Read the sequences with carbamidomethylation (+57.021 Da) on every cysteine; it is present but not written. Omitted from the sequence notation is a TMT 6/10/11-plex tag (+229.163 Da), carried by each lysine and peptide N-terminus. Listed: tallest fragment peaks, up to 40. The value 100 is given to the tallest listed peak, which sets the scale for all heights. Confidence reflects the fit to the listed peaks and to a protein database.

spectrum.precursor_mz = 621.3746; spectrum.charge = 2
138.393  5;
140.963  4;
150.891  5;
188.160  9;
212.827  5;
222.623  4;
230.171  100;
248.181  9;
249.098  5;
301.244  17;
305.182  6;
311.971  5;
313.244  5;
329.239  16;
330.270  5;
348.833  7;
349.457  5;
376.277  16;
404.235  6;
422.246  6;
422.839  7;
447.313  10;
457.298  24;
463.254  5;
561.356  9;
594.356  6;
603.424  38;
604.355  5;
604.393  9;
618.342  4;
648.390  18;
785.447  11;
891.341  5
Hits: {"VQHSNAK": "99%"}
Modified residues: only the fixed ones | Theoretical neutral mass: 1240.7294 Da | Share of listed intensity explained: 58% | Residues whose order the peaks leave open: none
Peak assignments:
138.393  5 [?];
140.963  4 [?];
150.891  5 [?];
188.160  9 [?];
212.827  5 [?];
222.623  4 [?];
230.171  100 [tag ion];
248.181  9 [?];
249.098  5 [?];
301.244  17 [a1+];
305.182  6 [?];
311.971  5 [?];
313.244  5 [?];
329.239  16 [b1+];
330.270  5 [?];
348.833  7 [?];
349.457  5 [?];
376.277  16 [y1+];
404.235  6 [?];
422.246  6 [?];
422.839  7 [?];
447.313  10 [y2+];
457.298  24 [b2+];
463.254  5 [?];
561.356  9 [y3+];
594.356  6 [b3+];
603.424  38 [?];
604.355  5 [?];
604.393  9 [?];
618.342  4 [?];
648.390  18 [y4+];
785.447  11 [y5+];
891.341  5 [?]

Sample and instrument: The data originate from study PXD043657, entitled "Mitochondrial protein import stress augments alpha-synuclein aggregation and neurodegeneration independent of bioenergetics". Sample source (organism): Mus musculus. Conditions of this sample: material: spinal cord, Triton X-100 insoluble fraction; extract: 0.5% Triton X-100 insoluble fraction. The proteins had been digested by trypsin. Mass spectrometer: Orbitrap Fusion Lumos.